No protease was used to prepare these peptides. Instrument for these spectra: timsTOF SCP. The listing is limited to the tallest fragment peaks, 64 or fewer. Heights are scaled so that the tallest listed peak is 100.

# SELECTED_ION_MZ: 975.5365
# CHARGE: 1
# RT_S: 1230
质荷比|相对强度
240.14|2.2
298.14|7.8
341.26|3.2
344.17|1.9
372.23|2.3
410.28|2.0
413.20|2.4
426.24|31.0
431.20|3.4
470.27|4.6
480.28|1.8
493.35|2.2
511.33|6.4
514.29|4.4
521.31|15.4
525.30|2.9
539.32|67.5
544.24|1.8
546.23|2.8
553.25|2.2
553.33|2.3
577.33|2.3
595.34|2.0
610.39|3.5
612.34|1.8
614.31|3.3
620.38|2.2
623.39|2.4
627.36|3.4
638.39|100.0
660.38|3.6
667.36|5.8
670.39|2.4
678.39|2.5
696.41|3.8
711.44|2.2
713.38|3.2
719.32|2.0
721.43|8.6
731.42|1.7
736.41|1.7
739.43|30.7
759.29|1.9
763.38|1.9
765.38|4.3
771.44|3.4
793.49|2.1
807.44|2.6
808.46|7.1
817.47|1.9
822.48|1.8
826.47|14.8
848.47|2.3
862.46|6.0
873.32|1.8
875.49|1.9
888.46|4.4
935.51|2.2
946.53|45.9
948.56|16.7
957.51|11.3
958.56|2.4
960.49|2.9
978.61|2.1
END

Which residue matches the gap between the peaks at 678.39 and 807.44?
Taking the difference yields 129.05, in agreement with glutamate (E), residue mass 129.04.

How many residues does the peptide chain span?
The peptide is 9 residues long.

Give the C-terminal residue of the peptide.
It is methionine (M).

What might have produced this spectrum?
PAEKLVTSM
Confidence in the match: firm

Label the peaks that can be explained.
{"638.39": "b6", "539.32": "b5", "426.24": "b4", "739.43": "b7", "521.31": "b5-H2O", "826.47": "b8", "957.51": "parent-H2O", "721.43": "b7-H2O", "298.14": "b3", "808.46": "b8-H2O", "511.33": "a5", "660.38": "y6-H2O", "610.39": "a6", "807.44": "y7", "678.39": "y6", "711.44": "a7", "620.38": "b6-H2O"}

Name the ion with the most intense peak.
Peak at m/z 638.39, assigned b6: the first 6 residues (PAEKLV), charge 1+.

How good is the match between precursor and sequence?
The m/z calculates to 975.5179, so the error is +19.0 ppm.

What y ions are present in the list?
y6 and y7.

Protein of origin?
Laminin subunit beta-3 (LAMB3, Q13751), residues 1024 to 1032.